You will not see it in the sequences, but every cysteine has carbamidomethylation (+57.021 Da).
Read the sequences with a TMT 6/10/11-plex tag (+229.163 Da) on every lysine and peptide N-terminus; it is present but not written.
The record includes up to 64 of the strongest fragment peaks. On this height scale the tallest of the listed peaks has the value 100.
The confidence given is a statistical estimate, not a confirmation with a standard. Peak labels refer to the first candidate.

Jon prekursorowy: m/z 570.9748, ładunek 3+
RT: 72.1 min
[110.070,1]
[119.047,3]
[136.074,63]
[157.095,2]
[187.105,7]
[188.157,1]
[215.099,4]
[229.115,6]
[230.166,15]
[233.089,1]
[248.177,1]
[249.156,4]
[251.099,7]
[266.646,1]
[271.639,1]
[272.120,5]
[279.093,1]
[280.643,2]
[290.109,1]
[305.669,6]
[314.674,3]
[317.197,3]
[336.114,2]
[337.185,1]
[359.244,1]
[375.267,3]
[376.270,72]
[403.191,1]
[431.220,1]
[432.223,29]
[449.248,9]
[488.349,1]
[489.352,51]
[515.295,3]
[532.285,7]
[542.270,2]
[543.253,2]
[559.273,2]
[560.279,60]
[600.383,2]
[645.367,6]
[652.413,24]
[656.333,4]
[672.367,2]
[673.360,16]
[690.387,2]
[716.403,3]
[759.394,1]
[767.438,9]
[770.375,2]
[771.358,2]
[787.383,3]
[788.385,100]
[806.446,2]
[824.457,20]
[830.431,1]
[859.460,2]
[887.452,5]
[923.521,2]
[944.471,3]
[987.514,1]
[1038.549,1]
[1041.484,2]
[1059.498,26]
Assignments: 376.270 (y1 +K); 489.352 (y2 +I); 652.413 (y3 +Y); 767.438 (y4 +D); 824.457 (y5 +G); 923.521 (y6 +V); 1038.549 (y7 +D); 317.197 (b1 +S); 432.223 (b2 +D); 560.279 (b3 +Q); 673.360 (b4 +L); 788.385 (b5 +D); 887.452 (b6 +V); 944.471 (b7 +G); 1059.498 (b8 +D); 359.244 (y1-17); 806.446 (y5-18); 542.270 (b3-18); 543.253 (b3-17); 656.333 (b4-17); 770.375 (b5-18); 771.358 (b5-17); 1041.484 (b8-18); 532.285 (a3); 645.367 (a4); 859.460 (a6); 157.095 (internal VG); 187.105 (internal DV-28); 215.099 (internal DV); 229.115 (internal LD); 251.099 (internal DY-28); 272.120 (internal DVG); 279.093 (internal DY); 336.114 (internal GDY); 136.074 (imm. Y); 230.166 (tag ion)
Rank 1: SDQLDVGDYIK
How sure: 99%
Alternative assignments: n/a
Modified residues: only the fixed ones
Monoisotopic mass: 1709.9242 Da
Explained intensity: 90%
Measured neutral mass: 1709.903 Da
Stretches of unproven order: none

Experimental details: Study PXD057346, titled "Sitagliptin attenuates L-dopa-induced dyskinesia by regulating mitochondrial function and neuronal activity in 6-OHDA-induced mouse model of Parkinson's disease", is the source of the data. organism=Mus musculus. Conditions of this sample: run type: fraction series; material: striatum; mixed conditions: vehicle + L-dopa and sitagliptin + L-dopa; fraction: fraction 11. Protease for the digest: trypsin. Which instrument and fragmentation? Orbitrap Exploris 240 and HCD.